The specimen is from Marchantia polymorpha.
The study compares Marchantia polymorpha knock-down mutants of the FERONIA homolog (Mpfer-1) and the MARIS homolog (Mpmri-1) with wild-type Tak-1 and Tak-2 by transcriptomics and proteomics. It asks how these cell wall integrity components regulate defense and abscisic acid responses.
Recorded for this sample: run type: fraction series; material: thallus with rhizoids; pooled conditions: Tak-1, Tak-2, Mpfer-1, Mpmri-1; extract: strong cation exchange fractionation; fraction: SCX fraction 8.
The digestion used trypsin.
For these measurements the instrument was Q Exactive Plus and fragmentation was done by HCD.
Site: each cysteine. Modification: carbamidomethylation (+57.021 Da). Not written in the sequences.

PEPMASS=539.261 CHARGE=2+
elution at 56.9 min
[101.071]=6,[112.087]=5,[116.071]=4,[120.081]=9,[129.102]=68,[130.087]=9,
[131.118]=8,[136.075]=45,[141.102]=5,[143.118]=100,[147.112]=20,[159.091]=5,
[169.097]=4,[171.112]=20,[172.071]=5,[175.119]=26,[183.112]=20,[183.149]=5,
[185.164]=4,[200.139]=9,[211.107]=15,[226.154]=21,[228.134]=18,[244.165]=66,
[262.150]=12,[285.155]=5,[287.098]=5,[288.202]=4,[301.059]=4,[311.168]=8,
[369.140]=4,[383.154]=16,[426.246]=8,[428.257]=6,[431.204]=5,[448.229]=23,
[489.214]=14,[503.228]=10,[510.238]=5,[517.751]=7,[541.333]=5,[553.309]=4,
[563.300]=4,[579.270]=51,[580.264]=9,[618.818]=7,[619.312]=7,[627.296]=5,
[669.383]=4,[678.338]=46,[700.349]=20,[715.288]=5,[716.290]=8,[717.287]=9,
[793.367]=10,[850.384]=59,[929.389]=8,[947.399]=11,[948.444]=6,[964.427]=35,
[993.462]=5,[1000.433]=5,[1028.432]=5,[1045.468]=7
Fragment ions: y1 +R at 175.119 | y2 +S at 262.150 | y3 +W at 448.229 | y4 +M at 579.270 | y5 +V at 678.338 | y6 +D at 793.367 | y7 +G at 850.384 | y8 +N at 964.427 | b2 +LN at 228.134 | b3 +G at 285.155 | y3-NH3 at 431.204 | y8-NH3 at 947.399 | b2-NH3 at 211.107 | b4-NH3 at 383.154 | a2 at 200.139 | internal-NGD at 287.098 | imm. R-NH3 at 112.087 | imm. W at 159.091
Suggested sequence: LNGDVMWSR
How sure: 99%
Calculated mass: 1076.5073 Da
Matched intensity: 37%
Bonds covered: 8 of 8
Order not shown by the fragments: none